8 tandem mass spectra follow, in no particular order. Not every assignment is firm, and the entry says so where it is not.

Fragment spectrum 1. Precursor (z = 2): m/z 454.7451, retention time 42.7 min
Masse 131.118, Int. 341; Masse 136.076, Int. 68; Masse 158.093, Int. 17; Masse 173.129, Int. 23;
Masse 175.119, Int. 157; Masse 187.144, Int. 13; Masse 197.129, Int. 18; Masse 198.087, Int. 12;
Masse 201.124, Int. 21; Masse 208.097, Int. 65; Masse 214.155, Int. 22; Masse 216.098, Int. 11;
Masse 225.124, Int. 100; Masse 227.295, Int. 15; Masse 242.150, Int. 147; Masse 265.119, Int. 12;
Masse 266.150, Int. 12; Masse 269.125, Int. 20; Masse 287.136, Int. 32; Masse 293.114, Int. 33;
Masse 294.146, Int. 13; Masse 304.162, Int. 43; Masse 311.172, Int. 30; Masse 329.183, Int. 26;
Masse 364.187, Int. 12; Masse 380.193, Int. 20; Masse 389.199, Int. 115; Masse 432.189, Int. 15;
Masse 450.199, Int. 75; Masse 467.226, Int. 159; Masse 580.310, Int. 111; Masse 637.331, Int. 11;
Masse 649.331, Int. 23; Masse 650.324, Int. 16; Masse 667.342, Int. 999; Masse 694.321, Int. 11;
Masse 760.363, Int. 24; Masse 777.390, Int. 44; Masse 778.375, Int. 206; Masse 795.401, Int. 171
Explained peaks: 136.076 is imm. Y, 158.093 is y1-NH3, 173.129 is SI-CO internal, 175.119 is y1, 198.087 is QS-H2O internal, 201.124 is SI internal, 214.155 is a2, 216.098 is QS internal, 225.124 is b2-NH3, 242.150 is b2, 265.119 is YE-CO internal, 287.136 is y2-NH3, 293.114 is YE internal, 304.162 is y2, 311.172 is b3-H2O, 329.183 is b3, 364.187 is SIY internal, 389.199 is y6-H2O²⁺, 450.199 is y3-NH3, 467.226 is y3, 580.310 is y4, 649.331 is y5-H2O, 667.342 is y5, 777.390 is y6-H2O, 778.375 is y6-NH3, 795.401 is y6
Likeliest peptide: LQSIYER
Confidence: 0.99
Elemental formula: C40H65N11O13 | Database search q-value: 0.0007

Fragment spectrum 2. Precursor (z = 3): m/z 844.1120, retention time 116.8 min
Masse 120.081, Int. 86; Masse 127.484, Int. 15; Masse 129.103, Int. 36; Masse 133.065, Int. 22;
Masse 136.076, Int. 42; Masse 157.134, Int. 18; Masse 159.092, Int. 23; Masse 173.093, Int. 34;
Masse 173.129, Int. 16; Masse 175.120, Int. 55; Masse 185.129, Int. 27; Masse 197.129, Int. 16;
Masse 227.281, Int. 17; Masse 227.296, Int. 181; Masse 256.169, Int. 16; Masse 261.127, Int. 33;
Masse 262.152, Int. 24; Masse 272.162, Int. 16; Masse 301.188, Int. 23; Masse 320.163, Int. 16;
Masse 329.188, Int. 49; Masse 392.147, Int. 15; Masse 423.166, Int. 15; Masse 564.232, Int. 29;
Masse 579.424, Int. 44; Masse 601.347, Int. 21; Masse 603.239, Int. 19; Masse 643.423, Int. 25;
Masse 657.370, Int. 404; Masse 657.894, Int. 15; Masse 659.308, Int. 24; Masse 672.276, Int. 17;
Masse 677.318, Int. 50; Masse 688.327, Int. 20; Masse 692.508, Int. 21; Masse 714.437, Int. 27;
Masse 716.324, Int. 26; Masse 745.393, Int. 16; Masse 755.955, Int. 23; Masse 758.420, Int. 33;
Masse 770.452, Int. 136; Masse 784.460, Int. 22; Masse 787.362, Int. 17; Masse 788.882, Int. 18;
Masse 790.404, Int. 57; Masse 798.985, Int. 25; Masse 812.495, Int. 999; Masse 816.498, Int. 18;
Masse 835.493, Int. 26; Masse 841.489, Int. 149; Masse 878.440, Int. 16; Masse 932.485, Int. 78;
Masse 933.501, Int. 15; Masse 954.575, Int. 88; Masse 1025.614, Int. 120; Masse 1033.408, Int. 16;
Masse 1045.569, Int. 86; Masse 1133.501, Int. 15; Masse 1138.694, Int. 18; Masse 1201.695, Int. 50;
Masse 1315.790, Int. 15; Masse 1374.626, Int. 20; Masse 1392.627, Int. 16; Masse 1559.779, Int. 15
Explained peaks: 120.081 is imm. F, 173.093 is b2, 175.120 is y1, 272.162 is SLA internal, 320.163 is b3, 329.188 is y6²⁺, 392.147 is FED internal, 564.232 is b5, 657.370 is y6, 659.308 is b6-H2O, 677.318 is b6, 770.452 is y7, 790.404 is b7, 841.489 is y8, 954.575 is y9, 1025.614 is y10, 1138.694 is y11, 1374.626 is b14-H2O, 1392.627 is b14
Likeliest peptide: TAFEDLIGSGEANSLALALPQGTVR
Confidence: 0.99
Elemental formula: C110H180N30O38 | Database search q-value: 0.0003

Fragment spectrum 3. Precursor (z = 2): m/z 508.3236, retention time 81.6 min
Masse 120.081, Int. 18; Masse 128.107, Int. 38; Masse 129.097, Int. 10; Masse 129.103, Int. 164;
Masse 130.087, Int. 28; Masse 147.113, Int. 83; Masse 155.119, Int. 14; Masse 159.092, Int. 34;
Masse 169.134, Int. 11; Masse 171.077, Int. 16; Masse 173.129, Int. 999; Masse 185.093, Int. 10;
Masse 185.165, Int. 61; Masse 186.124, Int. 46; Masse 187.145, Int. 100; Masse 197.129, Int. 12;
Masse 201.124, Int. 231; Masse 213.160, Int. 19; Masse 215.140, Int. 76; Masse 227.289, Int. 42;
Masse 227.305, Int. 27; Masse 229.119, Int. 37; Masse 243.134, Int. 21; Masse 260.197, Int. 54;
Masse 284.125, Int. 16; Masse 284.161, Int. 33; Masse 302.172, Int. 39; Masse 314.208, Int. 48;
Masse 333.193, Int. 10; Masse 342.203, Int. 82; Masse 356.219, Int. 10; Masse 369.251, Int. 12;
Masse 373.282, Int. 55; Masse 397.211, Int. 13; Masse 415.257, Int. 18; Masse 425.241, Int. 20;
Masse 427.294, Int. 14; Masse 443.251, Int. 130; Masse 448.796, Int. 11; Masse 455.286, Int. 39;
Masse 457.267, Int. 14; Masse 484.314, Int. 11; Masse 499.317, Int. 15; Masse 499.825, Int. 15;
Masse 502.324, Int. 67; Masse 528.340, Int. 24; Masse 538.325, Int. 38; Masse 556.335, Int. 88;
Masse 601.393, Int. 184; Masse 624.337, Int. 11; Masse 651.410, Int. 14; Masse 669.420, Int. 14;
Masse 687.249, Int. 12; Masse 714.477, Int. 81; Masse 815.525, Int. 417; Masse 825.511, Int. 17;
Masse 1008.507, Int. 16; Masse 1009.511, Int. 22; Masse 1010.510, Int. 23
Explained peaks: 129.103 is y1-H2O, 130.087 is y1-NH3, 147.113 is y1, 173.129 is a2, 185.165 is IV-CO internal, 187.145 is TI-CO internal, 197.129 is TI-H2O internal, 201.124 is b2, 213.160 is IV internal, 215.140 is TI internal, 229.119 is VE internal, 243.134 is EL internal, 260.197 is y2, 284.161 is b3-H2O, 302.172 is b3, 314.208 is VTI internal, 342.203 is IVE internal, 356.219 is ELI internal, 373.282 is y3, 415.257 is b4, 443.251 is TIVE internal, 448.796 is y8-H2O²⁺, 455.286 is IVEL internal, 484.314 is y4-H2O, 499.317 is precursor-H2O²⁺, 502.324 is y4, 601.393 is y5, 714.477 is y6, 815.525 is y7
Likeliest peptide: TVTIVELIK
Confidence: 0.99
Elemental formula: C47H86N10O14 | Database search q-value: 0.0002

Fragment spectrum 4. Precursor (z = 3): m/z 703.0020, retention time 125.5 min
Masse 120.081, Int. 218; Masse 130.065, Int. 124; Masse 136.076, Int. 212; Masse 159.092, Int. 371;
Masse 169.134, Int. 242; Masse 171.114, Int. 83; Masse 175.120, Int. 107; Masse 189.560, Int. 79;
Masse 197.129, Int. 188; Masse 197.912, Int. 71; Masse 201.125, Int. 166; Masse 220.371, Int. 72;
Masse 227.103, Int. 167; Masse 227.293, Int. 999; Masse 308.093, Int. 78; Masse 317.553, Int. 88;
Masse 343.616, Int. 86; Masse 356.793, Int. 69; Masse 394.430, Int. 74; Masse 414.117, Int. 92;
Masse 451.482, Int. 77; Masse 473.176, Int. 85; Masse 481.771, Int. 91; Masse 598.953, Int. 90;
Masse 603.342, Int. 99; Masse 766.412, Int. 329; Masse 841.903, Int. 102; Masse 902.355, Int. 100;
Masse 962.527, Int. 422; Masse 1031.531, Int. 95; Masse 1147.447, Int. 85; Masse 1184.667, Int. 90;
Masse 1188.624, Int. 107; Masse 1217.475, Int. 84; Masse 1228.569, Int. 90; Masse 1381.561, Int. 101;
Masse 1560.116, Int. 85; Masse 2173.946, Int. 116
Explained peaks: 136.076 is imm. Y, 159.092 is imm. W, 171.114 is b2, 175.120 is y1, 481.771 is y8²⁺, 603.342 is y5, 766.412 is y6, 902.355 is b8-NH3, 962.527 is y8, 1188.624 is y10
Likeliest peptide: LGLDC[+45.9877]ANWPEPVYSDLLR
Confidence: 0.90
Elemental formula: C94H143N23O28S2 | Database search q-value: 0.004

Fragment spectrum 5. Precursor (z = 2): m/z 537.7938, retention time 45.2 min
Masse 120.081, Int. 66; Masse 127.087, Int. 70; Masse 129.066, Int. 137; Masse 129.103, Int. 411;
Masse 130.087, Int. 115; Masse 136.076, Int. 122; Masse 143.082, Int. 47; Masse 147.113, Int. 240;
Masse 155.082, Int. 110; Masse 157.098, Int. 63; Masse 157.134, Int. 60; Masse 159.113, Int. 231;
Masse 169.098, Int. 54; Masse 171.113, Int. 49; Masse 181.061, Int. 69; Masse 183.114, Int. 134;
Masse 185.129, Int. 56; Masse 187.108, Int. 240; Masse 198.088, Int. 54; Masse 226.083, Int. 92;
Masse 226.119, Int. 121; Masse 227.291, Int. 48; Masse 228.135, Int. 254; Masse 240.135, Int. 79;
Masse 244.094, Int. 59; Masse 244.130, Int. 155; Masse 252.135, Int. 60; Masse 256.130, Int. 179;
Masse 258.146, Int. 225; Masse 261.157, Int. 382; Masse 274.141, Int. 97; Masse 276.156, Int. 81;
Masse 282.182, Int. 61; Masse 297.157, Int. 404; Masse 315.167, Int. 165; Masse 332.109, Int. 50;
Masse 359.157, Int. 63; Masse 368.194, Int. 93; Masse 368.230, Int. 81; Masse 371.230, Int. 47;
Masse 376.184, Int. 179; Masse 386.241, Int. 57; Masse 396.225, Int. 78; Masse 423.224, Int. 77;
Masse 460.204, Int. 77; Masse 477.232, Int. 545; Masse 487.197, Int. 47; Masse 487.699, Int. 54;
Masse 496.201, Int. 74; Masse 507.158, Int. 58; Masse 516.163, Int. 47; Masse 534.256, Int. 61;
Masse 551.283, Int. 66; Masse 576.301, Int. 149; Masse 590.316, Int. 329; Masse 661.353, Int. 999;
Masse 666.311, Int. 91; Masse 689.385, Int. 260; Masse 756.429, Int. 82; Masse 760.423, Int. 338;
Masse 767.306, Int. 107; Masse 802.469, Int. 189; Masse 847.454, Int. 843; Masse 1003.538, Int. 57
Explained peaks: 129.066 is b2, 129.103 is y1-H2O, 130.087 is y1-NH3, 147.113 is y1, 157.098 is GV internal, 157.134 is AI-CO internal, 159.113 is VS-CO internal, 169.098 is VS-H2O internal, 171.113 is VA internal, 185.129 is AI internal, 187.108 is VS internal, 228.135 is b3, 240.135 is SVA-H2O internal, 244.130 is y2-NH3, 258.146 is SVA internal, 261.157 is y2, 297.157 is b4-H2O, 315.167 is b4, 359.157 is y3-NH3, 371.230 is SVAI internal, 376.184 is y3, 396.225 is b5-H2O, 460.204 is y4-NH3, 477.232 is y4, 590.316 is y5, 661.353 is y6, 760.423 is y7, 847.454 is y8, 1003.538 is y10
Likeliest peptide: AGVSVAITDNK
Confidence: 0.99
Elemental formula: C45H79N13O17 | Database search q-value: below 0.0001

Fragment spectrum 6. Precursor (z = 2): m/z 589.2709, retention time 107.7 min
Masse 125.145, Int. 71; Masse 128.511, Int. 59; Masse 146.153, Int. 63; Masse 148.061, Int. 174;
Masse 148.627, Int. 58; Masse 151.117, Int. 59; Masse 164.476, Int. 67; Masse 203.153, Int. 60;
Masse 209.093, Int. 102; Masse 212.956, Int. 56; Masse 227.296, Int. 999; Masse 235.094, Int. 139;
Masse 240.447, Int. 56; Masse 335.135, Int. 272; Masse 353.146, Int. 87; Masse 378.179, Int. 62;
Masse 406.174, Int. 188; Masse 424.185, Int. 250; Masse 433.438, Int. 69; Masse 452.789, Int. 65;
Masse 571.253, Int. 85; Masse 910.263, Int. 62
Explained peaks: 148.061 is y1, 209.093 is b2, 235.094 is y2, 335.135 is b4-H2O, 353.146 is b4, 406.174 is b5-H2O, 424.185 is b5, 571.253 is b6
Likeliest peptide: [-17.0265]-QPGSAFISATSE
Confidence: 0.99
Elemental formula: C51H76N12O20 | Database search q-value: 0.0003

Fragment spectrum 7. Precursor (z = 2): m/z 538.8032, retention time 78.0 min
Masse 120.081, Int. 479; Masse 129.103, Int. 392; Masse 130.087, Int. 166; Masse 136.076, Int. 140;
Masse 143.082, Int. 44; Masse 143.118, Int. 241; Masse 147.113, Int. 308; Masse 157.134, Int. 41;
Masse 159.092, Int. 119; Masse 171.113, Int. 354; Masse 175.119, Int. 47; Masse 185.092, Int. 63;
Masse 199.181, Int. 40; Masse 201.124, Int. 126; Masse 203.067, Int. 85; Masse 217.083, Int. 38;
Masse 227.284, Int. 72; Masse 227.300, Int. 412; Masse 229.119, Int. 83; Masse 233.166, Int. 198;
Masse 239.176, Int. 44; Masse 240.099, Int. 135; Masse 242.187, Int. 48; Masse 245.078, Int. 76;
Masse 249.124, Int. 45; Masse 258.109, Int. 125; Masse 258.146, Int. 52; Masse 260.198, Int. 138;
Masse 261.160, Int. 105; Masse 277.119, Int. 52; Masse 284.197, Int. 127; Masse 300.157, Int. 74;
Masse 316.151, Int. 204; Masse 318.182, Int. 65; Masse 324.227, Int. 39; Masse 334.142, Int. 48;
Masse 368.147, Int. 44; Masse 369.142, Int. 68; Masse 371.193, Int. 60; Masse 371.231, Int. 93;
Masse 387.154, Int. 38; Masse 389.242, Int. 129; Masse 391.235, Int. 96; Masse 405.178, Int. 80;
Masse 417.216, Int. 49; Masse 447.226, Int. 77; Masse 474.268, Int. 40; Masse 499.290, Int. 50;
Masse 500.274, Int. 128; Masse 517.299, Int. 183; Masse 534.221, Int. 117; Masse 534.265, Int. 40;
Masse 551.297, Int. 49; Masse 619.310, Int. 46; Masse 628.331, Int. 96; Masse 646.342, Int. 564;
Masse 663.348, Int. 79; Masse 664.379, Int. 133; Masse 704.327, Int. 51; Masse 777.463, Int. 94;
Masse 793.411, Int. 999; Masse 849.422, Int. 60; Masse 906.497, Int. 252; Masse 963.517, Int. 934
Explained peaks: 120.081 is imm. F, 129.103 is y1-H2O, 130.087 is y1-NH3, 143.118 is a2, 147.113 is y1, 171.113 is b2, 233.166 is LF-CO internal, 240.099 is EQ-H2O internal, 242.187 is y2-H2O, 249.124 is FE-CO internal, 258.109 is EQ internal, 260.198 is y2, 261.160 is LF internal, 277.119 is FE internal, 284.197 is b3, 318.182 is GLF internal, 369.142 is EQE-H2O internal, 371.193 is QEL internal, 371.231 is y3-H2O, 387.154 is EQE internal, 389.242 is y3, 405.178 is FEQ internal, 447.226 is GLFE internal, 499.290 is y4-H2O, 500.274 is y4-NH3, 517.299 is y4, 534.221 is FEQE internal, 628.331 is y5-H2O, 646.342 is y5, 793.411 is y6, 906.497 is y7, 963.517 is y8
Likeliest peptide: LGLFEQELK
Confidence: 0.99
Elemental formula: C50H81N11O15 | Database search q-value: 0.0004

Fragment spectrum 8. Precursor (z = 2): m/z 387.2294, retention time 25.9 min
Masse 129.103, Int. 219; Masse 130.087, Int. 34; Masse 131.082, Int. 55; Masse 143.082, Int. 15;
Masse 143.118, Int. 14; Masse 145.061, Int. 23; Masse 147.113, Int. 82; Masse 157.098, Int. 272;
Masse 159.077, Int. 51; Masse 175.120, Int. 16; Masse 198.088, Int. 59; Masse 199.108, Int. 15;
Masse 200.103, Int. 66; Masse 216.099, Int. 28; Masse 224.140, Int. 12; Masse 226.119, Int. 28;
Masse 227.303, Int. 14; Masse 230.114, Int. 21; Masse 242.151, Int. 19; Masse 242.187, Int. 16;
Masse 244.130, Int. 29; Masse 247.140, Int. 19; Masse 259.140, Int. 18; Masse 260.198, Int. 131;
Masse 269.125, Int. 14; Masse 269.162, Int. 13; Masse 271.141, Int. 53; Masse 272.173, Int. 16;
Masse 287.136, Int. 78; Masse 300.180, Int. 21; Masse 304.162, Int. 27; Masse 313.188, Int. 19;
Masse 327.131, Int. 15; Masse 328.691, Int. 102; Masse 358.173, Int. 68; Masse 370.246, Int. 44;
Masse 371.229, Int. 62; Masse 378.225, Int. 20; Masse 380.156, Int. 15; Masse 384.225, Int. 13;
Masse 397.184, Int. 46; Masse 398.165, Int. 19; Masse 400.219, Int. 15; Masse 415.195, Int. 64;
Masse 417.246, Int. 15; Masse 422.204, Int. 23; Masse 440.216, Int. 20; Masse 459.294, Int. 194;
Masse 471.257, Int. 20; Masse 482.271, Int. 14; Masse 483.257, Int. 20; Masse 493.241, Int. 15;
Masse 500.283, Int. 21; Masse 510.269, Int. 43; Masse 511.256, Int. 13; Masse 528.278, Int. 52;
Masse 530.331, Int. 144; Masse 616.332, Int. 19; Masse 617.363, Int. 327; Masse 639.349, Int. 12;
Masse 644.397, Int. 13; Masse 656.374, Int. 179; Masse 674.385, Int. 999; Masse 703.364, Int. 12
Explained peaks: 129.103 is a2, 130.087 is y1-NH3, 131.082 is SA-CO internal, 143.082 is AA internal, 145.061 is GS internal, 147.113 is y1, 157.098 is b2, 159.077 is SA internal, 198.088 is GSA-H2O internal, 200.103 is AQ internal, 216.099 is GSA internal, 226.119 is b3-H2O, 230.114 is SAA internal, 242.151 is QI internal, 242.187 is y2-H2O, 244.130 is b3, 260.198 is y2, 271.141 is AAQ internal, 287.136 is GSAA internal, 300.180 is y6-H2O²⁺, 313.188 is AQI internal, 328.691 is y7-H2O²⁺, 358.173 is SAAQ internal, 370.246 is y3-H2O, 371.229 is y3-NH3, 378.225 is precursor-H2O²⁺, 384.225 is AAQI internal, 459.294 is y4, 530.331 is y5, 617.363 is y6, 656.374 is y7-H2O, 674.385 is y7
Likeliest peptide: VGSAAQIK
Confidence: 0.50
Other candidates: VGSAAQLK, 0.50

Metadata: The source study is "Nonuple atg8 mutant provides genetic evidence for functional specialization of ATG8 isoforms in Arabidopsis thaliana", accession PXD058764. Sample source (organism): Arabidopsis thaliana. Experimental condition: strain: Col-0; material: seedlings, 7-day-old; extract: streptavidin pull-down of biotinylated proteins, on-bead trypsin digest. Protease for the digest: trypsin. Fragmentation was carried out by HCD, with Orbitrap Exploris 480 as the instrument.